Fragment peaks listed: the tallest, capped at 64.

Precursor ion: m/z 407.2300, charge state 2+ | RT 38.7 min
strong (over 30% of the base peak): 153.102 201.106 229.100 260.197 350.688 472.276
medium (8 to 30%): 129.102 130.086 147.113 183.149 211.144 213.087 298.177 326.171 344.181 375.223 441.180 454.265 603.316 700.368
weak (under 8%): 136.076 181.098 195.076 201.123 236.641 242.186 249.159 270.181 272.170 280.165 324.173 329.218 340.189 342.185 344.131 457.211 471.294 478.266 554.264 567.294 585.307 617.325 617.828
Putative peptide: LPMPN[Deamidated]LK (confidence 0.99)
Elemental formula: C37H64N8O10S; Matched intensity: 84%; Bonds covered: 6 of 6; Protein: Methanethiol oxidase (SELENBP1, Q13228); Precursor neutral mass: 812.445 Da; Order not shown by the fragments: none
Fragment ions: y1-H2O+ at 129.102; y1-NH3+ at 130.086; y1+ at 147.113; a2+ at 183.149; internal PM-CO at 201.106; b2+ at 211.144; internal PN[Deamidated] at 213.087; internal PM at 229.100; y4++ at 236.641; y2-H2O+ at 242.186; y2+ at 260.197; b3-H2O+ at 324.173; internal PN[Deamidated]L at 326.171; b3+ at 342.185; y6++ at 350.688; y3+ at 375.223; internal PMPN[Deamidated] at 441.180; y4-H2O+ at 454.265; internal MPN[Deamidated]L at 457.211; y4+ at 472.276; b5+ at 554.264; y5+ at 603.316; y6+ at 700.368

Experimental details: Origin (species): Homo sapiens. Digestion of the proteins employed trypsin. Fragmentation: HCD.